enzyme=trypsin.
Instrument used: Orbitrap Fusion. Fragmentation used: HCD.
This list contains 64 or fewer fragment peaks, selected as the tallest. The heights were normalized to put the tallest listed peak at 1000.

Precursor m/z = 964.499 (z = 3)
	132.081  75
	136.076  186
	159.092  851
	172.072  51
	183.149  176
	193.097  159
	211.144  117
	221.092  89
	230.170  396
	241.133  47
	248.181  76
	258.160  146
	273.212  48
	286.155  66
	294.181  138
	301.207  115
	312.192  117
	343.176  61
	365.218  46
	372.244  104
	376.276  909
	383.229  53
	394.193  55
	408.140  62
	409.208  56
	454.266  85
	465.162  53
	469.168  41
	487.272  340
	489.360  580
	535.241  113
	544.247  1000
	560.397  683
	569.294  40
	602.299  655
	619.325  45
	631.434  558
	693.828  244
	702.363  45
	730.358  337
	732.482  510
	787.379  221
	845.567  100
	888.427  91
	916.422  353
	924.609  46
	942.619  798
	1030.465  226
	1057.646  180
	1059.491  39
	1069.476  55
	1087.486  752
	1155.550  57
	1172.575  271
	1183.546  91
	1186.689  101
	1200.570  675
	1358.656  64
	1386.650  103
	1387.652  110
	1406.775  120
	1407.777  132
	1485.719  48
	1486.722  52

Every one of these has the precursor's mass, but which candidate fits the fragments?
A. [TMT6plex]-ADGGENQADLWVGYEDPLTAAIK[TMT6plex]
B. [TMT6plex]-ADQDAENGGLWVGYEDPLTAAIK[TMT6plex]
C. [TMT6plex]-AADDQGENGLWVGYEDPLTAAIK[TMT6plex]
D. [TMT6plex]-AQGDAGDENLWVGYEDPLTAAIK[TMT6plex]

C
For the b and y ions, the match counts are 15 for A, 17 for B, 22 for C and 15 for D.

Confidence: 99%
Fragment ions:
mz,ion
136.08,imm Y
159.09,imm W
172.07,int NG
183.15,int PL-CO
193.10,int GY-CO
211.14,int PL
221.09,int GY
230.17,intact tag
258.16,int WV-CO
273.21,a1
286.16,int WV
294.18,int PLT-H2O
301.21,b1
312.19,int PLT
343.18,int WVG
372.24,b2
376.28,y1
383.23,int PLTA
408.14,int YED
454.27,int PLTAA
465.16,int GYED
487.27,b3
489.36,y2
560.40,y3
602.30,b4
631.43,y4
702.36,a5
730.36,b5
732.48,y5
787.38,b6
845.57,y6
888.43,a7
916.42,b7
924.61,y7-H2O
942.62,y7
1030.47,b8
1057.65,y8
1059.49,a9
1069.48,b9-H2O
1087.49,b9
1172.58,a10
1183.55,b10-NH3
1186.69,y9
1200.57,b10
1358.66,a11
1386.65,b11
1387.65,b11 M+1
1406.78,y11
1407.78,y11 M+1
1485.72,b12
1486.72,b12 M+1